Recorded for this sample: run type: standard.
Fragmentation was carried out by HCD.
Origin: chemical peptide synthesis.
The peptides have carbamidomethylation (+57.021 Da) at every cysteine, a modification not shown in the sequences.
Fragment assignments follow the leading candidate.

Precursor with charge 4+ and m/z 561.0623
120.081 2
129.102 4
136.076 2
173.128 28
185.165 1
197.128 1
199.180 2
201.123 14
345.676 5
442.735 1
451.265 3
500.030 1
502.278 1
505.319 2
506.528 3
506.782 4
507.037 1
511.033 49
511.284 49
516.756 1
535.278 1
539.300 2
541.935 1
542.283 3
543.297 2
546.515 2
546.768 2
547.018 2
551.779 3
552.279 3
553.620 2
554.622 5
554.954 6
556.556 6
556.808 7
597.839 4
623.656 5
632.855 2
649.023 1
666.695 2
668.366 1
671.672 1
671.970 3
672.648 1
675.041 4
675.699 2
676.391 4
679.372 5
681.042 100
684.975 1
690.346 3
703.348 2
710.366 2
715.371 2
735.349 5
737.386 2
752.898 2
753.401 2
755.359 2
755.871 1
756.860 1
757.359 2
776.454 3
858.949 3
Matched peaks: 681.04 -> y19+++, 511.03 -> y19++++, 511.28 -> y19++++ 13C, 173.13 -> a2+, 201.12 -> b2+, 556.81 -> precursor-NH3++++, 556.56 -> precursor-H2O++++, 345.68 -> y6++, 129.10 -> y1-H2O+, 690.35 -> y6+, 776.45 -> b15++, 858.95 -> y16++, 120.08 -> immonium F, 516.76 -> y10++, 197.13 -> internal-PV
Suggested sequence: SLPVKPSKMLKPSGTPFSPDK
Certainty: weak, 60%
Not ruled out: another sequence or form - weak, 40%
Neutral mass: 2240.220 Da